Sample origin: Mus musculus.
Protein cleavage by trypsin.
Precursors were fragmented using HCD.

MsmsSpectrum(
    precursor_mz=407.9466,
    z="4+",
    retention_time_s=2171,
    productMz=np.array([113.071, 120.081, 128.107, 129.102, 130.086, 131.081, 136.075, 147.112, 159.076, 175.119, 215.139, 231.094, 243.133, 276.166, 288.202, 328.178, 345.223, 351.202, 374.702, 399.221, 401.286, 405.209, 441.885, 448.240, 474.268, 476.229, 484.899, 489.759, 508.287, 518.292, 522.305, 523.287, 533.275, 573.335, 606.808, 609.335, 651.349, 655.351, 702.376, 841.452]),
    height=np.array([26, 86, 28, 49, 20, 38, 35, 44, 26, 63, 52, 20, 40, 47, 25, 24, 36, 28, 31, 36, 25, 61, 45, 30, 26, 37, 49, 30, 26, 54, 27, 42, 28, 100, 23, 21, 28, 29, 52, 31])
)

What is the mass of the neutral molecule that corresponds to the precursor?
M = (m/z − 1.00728) × 4 = 1627.757 Da.

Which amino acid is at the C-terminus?
It is arginine (R).

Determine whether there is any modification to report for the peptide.
No, none to report.

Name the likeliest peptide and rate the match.
GTEEFSHSVHIETR
P(correct): 99%

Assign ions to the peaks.
m/z 175.12: y(1) +R
m/z 276.17: y(2) +T
m/z 405.21: y(3) +E
m/z 518.29: y(4) +I
m/z 655.35: y(5) +H
m/z 328.18: y(5)²⁺
m/z 841.45: y(7) +SV
m/z 489.76: y(8)²⁺ +H
m/z 533.28: y(9)²⁺ +S
m/z 606.81: y(10)²⁺ +F
m/z 159.08: b(2) +GT
m/z 131.08: a(2)
m/z 120.08: immonium F

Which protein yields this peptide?
Pyridine nucleotide-disulfide oxidoreductase domain-containing protein 1 (Pyroxd1, Q3TMV7), residues 244 to 257.

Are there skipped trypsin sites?
Count: 0.

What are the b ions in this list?
b2.

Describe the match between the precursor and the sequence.
The theoretical m/z is 407.9470, which gives an error of -1.1 ppm.